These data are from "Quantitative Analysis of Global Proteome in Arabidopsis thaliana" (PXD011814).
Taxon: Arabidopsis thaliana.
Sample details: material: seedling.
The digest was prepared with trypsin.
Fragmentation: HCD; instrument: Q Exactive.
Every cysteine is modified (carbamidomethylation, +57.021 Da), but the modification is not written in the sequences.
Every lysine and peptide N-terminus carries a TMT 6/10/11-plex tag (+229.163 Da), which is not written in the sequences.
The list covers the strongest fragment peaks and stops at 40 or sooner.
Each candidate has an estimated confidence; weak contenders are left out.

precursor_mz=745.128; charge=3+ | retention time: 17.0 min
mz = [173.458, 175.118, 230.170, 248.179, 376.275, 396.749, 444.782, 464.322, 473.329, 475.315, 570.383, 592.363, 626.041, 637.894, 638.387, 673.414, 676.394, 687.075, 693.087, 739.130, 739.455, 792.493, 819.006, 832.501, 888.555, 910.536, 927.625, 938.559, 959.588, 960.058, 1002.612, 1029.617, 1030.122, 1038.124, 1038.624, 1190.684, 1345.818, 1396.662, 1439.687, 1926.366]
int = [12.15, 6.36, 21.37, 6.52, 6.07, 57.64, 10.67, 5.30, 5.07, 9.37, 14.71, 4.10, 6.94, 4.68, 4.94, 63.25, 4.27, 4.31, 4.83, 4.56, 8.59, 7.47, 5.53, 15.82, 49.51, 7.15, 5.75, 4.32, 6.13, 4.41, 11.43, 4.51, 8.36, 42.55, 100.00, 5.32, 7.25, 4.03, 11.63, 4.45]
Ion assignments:
intact tag 230.170
y1 376.275
b4++ 444.782
y4++ 464.322
y2 473.329
y3 570.383
y7++ 637.894
y8++ 673.414
parent-H2O+++ 739.130
parent-NH3+++ 739.455
b9++ 832.501
b4 888.555
b5 959.588
b6-H2O 1038.624
y8 1345.818
Putative peptide: SKVDAPVEKPPK, carrying a sodium ion in place of a proton (+21.982 Da) at an undetermined site
Confidence: highly likely, 90%